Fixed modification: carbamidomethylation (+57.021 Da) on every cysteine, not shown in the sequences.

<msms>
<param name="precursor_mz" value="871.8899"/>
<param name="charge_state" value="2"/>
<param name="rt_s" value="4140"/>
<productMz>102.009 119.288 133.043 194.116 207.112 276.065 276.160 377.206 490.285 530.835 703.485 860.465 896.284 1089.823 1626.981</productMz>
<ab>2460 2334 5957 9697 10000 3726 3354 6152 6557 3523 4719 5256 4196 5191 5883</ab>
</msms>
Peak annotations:
276.16: y2 +EK
377.21: y3 +T
490.29: y4 +I
860.47: y7 +EQI
207.11: a2
133.04: C(cam) immonium
Assignment: SFCDNCVEQIITEK
Match probability: 0.90
Matched intensity: 47%
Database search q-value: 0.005
Residues the ladder does not order: S1-V7, E8-I10, E13-K14

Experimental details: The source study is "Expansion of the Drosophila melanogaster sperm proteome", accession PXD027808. Taxon: Drosophila melanogaster. Conditions of this sample: strain: w1118; material: sperm from seminal vesicles; time: 7 days old; medium: cornmeal medium. Protease: trypsin. Instrument used: Q Exactive.